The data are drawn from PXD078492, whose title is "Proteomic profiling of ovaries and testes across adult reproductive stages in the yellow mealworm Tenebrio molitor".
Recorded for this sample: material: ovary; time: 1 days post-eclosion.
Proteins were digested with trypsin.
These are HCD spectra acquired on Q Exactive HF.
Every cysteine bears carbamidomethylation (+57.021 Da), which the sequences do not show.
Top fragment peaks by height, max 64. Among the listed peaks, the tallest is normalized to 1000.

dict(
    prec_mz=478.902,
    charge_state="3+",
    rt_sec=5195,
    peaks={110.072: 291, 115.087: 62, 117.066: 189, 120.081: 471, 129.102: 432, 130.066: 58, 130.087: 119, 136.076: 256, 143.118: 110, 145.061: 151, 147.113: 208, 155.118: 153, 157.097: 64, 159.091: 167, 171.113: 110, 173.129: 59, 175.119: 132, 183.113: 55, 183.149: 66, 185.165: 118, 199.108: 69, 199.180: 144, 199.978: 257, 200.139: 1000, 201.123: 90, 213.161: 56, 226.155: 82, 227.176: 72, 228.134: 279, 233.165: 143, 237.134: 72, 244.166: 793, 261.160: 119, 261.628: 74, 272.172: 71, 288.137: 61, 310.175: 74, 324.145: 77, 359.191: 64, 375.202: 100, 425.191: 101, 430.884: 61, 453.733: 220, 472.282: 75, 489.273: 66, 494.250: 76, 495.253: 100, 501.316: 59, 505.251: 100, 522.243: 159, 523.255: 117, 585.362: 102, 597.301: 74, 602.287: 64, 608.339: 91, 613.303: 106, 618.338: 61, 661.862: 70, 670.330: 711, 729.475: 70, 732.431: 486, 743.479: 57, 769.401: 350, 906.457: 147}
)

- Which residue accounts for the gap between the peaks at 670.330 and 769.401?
  The gap is 99.071, which matches valine (V), residue mass 99.068.

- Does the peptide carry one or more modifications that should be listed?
  No, nothing to report.

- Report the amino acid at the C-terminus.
  Phenylalanine (F)

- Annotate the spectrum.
  y5 at 613.303, y6 at 670.330, y7 at 769.401, y8 at 906.457, y8(2+) at 453.733, y10(2+) at 597.301, y11(3+) at 430.884, b2 at 145.061, a2 at 117.066, internal TWH at 425.191, internal PTWH at 522.243, imm H at 110.072, imm F at 120.081, imm W at 159.091

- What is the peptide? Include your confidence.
  GSPTWHVGGSFRF
Probability correct: 0.99